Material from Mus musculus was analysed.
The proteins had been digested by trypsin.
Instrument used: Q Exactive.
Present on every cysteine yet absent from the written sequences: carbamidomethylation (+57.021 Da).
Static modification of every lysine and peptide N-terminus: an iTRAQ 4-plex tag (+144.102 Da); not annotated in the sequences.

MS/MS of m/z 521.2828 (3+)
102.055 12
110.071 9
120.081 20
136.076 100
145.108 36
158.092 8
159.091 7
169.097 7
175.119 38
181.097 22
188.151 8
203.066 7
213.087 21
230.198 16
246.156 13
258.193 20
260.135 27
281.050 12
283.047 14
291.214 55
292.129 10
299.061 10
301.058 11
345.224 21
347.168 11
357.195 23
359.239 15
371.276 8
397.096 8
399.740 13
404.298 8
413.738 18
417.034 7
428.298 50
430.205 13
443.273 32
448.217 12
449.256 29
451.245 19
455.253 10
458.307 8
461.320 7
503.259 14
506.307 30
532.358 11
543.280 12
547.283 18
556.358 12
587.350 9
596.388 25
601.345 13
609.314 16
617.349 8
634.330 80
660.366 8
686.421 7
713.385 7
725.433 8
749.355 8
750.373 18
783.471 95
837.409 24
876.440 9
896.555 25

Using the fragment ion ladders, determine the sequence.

Precursor (3+) at m/z 521.2828: neutral mass 1560.827 Da.

Take water plus a proton (19.018) as the start and read the y series from the C-terminus:
y1 175.119: +156.101 = R
y2 246.156: +71.037 = A
y3 359.239: +113.083 = L/I
y4 506.307: +147.068 = F
y6 750.373: +244.066 = perhaps D + E (order unknown)
y7 837.409: +87.036 = S
From the final y ion to the whole peptide (MH+): 724.42 = a gap of unknown composition

b ions in order from the N-terminus, measured from a proton (1.007):
b1 258.193: +257.186 = L/I with the terminal +144.10
b2 371.276: +113.083 = L/I
b3 428.298: +57.022 = G
b5 596.388: +168.090 = perhaps A + P (order unknown)
b6 725.433: +129.045 = E

Reading, N- to C-terminus: LLG(168.090 Da)ES(244.066 Da)FLAR (unresolved stretches are given as masses). Each L may be isoleucine.

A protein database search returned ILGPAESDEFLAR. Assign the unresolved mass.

Gap 168.090 -> PA (168.090)
Gap 244.066 -> DE (244.070)
The whole peptide comes to 1560.827 Da, against 1560.827 measured.

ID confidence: confident, 99%
Assigned peaks: 102.055 = imm(E); 120.081 = imm(F); 145.108 = cleaved tag; 158.092 = y1-NH3; 175.119 = y1; 230.198 = a1; 246.156 = y2; 258.193 = b1; 359.239 = y3; 371.276 = b2; 428.298 = b3; 506.307 = y4; 596.388 = b5; 725.433 = b6; 750.373 = y6; 837.409 = y7